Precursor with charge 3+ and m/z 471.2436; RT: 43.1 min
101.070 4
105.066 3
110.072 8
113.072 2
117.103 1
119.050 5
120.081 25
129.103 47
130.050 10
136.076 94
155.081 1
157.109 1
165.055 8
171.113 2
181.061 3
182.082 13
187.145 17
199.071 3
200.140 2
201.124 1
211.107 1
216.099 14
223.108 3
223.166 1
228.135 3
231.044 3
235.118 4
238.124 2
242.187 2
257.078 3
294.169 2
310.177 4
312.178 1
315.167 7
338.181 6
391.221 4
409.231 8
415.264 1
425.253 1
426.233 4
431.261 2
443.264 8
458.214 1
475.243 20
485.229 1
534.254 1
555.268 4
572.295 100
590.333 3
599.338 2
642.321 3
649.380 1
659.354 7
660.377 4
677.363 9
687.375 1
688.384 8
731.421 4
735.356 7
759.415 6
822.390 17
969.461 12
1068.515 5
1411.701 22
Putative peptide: KSQVFSYPHRY
Assignment confidence: firm
Alternatives: none in contention
Mods: none; Molecular formula: C66H94N18O17; Error: +3.2 ppm; Share of listed intensity explained: 68%; Order not fixed by the main ion series: S2-Q3
Ion assignments:
- 182.08: y1 +Y
- 338.18: y2 +R
- 475.24: y3 +H
- 238.12: y3²⁺
- 572.30: y4 +P
- 735.36: y5 +Y
- 822.39: y6 +S
- 969.46: y7 +F
- 485.23: y7²⁺
- 1068.52: y8 +V
- 642.32: y10²⁺ +SQ
- 443.26: b4
- 590.33: b5 +F
- 677.36: b6 +S
- 458.21: y3-NH3
- 555.27: y4-NH3
- 425.25: b4-H2O
- 426.23: b4-NH3
- 659.35: b6-H2O
- 415.26: a4
- 200.14: internal QV-CO
- 216.10: internal SQ
- 228.14: internal QV
- 235.12: internal PH
- 294.17: internal HR
- 315.17: internal SQV
- 391.22: internal PHR
- 101.07: imm(Q)
- 110.07: imm(H)
- 120.08: imm(F)
- 136.08: imm(Y)

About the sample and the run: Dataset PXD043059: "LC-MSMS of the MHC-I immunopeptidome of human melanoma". Taxonomy: Homo sapiens. Experimental condition: extract: MHC class I immunoprecipitated peptides. Digestion enzyme: none used. Instrument of acquisition: orbitrap.